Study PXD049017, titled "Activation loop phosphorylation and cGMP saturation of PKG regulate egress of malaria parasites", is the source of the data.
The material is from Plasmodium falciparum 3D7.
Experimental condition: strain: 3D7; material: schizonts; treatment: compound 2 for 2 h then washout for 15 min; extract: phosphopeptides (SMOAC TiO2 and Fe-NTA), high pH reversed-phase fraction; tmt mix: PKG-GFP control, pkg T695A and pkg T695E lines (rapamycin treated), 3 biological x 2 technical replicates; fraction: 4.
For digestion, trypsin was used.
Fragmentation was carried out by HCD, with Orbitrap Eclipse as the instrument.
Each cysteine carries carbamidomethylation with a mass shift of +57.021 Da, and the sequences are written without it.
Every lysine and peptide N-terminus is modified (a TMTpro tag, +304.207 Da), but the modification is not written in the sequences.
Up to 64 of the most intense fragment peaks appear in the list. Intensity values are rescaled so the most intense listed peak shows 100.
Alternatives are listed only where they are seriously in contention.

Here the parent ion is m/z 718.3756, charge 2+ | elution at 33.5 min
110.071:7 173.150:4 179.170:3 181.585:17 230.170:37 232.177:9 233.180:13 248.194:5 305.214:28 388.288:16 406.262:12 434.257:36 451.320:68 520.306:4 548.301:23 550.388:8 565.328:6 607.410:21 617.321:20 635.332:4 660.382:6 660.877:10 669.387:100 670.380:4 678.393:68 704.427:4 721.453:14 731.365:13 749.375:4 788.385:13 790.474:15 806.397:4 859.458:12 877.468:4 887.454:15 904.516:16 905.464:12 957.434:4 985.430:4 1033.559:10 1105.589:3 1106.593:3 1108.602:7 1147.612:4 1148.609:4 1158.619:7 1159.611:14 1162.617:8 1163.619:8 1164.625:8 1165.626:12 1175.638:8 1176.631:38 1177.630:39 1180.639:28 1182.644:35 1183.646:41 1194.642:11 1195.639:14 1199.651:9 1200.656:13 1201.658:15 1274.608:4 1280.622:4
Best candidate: ENS(+79.97)NGVK (0.99)
Molecular formula: C45[13C]14H101N12[15N]4O22P
Monoisotopic mass: 1434.7365 Da
Error: +0.1 ppm
Cleavages seen: 6 of 6
Protein match: Uncharacterized protein (PF3D7_1013200, Q8IJR3)
Location: 325-331
Taxon: Plasmodium falciparum
Neutral mass: 1434.737 Da
Assignments:
110.071 7 n/a
173.150 4 n/a
179.170 3 n/a
181.585 17 n/a
230.170 37 n/a
232.177 9 n/a
233.180 13 n/a
248.194 5 n/a
305.214 28 cleaved tag
388.288 16 n/a
406.262 12 a1
434.257 36 b1
451.320 68 y1
520.306 4 a2
548.301 23 b2
550.388 8 y2
565.328 6 n/a
607.410 21 y3
617.321 20 b3-H3PO4
635.332 4 n/a
660.382 6 n/a
660.877 10 n/a
669.387 100 prec-H3PO4++
670.380 4 n/a
678.393 68 n/a
704.427 4 y4-NH3
721.453 14 y4
731.365 13 b4-H3PO4
749.375 4 n/a
788.385 13 b5-H3PO4
790.474 15 y5-H3PO4
806.397 4 n/a
859.458 12 n/a
877.468 4 n/a
887.454 15 b6-H3PO4
904.516 16 y6-H3PO4
905.464 12 n/a
957.434 4 a6
985.430 4 b6
1033.559 10 n/a
1105.589 3 n/a
1106.593 3 n/a
1108.602 7 n/a
1147.612 4 n/a
1148.609 4 n/a
1158.619 7 n/a
1159.611 14 n/a
1162.617 8 n/a
1163.619 8 n/a
1164.625 8 n/a
1165.626 12 n/a
1175.638 8 n/a
1176.631 38 n/a
1177.630 39 n/a
1180.639 28 n/a
1182.644 35 n/a
1183.646 41 n/a
1194.642 11 n/a
1195.639 14 n/a
1199.651 9 n/a
1200.656 13 n/a
1201.658 15 n/a
1274.608 4 n/a
1280.622 4 n/a